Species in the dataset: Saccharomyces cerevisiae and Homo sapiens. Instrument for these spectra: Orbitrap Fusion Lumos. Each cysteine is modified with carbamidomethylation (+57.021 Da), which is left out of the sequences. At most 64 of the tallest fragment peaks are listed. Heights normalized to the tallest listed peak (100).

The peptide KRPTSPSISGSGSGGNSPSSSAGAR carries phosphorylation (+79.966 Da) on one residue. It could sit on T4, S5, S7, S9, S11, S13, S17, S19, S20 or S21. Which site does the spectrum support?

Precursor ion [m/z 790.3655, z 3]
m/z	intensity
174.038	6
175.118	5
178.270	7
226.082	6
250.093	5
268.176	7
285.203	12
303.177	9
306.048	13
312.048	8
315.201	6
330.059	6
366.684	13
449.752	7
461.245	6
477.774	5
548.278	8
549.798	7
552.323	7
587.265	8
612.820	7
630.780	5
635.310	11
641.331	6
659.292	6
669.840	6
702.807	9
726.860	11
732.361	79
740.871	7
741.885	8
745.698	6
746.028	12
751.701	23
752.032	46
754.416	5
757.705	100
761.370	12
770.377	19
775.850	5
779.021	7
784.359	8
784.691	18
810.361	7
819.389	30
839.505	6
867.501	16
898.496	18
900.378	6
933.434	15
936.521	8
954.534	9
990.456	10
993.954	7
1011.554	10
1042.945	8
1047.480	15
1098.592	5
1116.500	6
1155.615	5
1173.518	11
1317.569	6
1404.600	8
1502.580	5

With the modification at S13, the peptide reads KRPTSPSISGSGS(ph)GGNSPSSSAGAR. For b(11)²⁺ at 549.798, b(11) at 1098.592 and b(12) at 1155.615, S13 gives a match and placement on S11 gives none. S13 fits b(11)²⁺ at 549.798, b(9) at 954.534 and b(10) at 1011.554; the alternative, S9, fails to. The site that agrees with y(10) at 933.434, y(11) at 990.456 and y(12) at 1047.480 is S13 and not S17.

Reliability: 0.99
Marked peaks: prec-H3PO4³⁺ = 757.71 | y(8) = 732.36 | y(9) = 819.39 | b(17)-H3PO4²⁺ = 770.38 | prec-NH3³⁺ = 784.69 | b(8) = 867.50 | y(10) = 933.43 | y(12) = 1047.48 | y(8)²⁺ = 366.68 | b(2) = 285.20 | y(7) = 635.31 | b(16)-H3PO4²⁺ = 726.86 | y(14)-H3PO4 = 1173.52 | y(11) = 990.46 | b(10) = 1011.55 | b(9) = 954.53 | y(17)-H3PO4²⁺ = 702.81 | y(3) = 303.18 | y(6) = 548.28 | prec-H2O³⁺ = 784.36 | y(17)-H3PO4 = 1404.60 | y(23)²⁺ = 1042.95 | b(9)-H2O = 936.52 | y(14)-H3PO4²⁺ = 587.27 | b(2)-NH3 = 268.18 | b(17)-H2O²⁺ = 810.36 | b(13)-H3PO4²⁺ = 612.82 | b(5)-H2O = 552.32 | b(11)²⁺ = 549.80 | y(23)-H3PO4²⁺ = 993.95 | a(8) = 839.51 | y(16)-H3PO4²⁺ = 659.29 | b(15)-H3PO4²⁺ = 669.84 | y(20)²⁺ = 900.38 | y(5) = 461.25 | b(14)-H3PO4²⁺ = 641.33 | y(13)-H3PO4 = 1116.50 | y(16)-H3PO4 = 1317.57 | b(12) = 1155.62 | b(7) = 754.42 | b(11) = 1098.59 | y(1) = 175.12 | y(15)-H3PO4²⁺ = 630.78 | b(16)²⁺ = 775.85 | b(9)²⁺ = 477.77 | y(17) = 1502.58